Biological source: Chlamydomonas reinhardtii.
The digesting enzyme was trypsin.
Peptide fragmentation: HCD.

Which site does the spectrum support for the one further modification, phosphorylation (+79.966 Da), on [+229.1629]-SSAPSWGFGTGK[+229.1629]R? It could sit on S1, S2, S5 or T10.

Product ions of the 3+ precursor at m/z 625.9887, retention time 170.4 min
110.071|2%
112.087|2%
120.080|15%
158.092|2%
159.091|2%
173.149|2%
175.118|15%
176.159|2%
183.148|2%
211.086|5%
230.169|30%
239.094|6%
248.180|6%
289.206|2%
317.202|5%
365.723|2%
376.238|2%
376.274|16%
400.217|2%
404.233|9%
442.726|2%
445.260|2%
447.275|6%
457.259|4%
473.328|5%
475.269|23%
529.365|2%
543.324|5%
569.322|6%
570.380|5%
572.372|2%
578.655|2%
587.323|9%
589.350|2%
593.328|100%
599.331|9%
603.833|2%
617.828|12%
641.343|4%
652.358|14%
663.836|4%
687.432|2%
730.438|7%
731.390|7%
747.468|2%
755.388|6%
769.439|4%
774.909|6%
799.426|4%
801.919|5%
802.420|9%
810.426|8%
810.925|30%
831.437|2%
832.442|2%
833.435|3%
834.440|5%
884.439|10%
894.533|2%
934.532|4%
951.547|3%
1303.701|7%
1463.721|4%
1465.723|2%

[+229.1629]-SSAPS[+79.9663]WGFGTGK[+229.1629]R, with S5 as the site. The observation of b2 at 404.233 and b3 at 475.269 is consistent with S5 and inconsistent with S2. Supporting ion data: b1 at 317.202, b2 at 404.233 and b3 at 475.269. Fit: S5, not S1. Judged by y8^2+ at 569.322, y5 at 747.468 and y7 at 951.547, the fit is to S5 and not to T10.

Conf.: 0.99
Explained peaks: parent-H3PO4^3+ 593.328, tag ion 230.169, b3 475.269, y1 175.118, Imm-F 120.080, y10-H3PO4^2+ 652.358, b7-H3PO4 884.439, b2 404.233, y10-H3PO4 1303.701, y5-NH3 730.438, y12-H3PO4^2+ 731.390, y8^2+ 569.322, a3 447.275, b1 317.202, b5-H3PO4 641.343, y7-NH3 934.532, b3-H2O 457.259, y7 951.547, a2 376.238, y3-NH3 572.372, a1 289.206, Imm-W 159.091, y5 747.468, y6 894.533, y5-NH3^2+ 365.723, Imm-R-NH3 112.087, y9-H3PO4^2+ 603.833, y1-NH3 158.092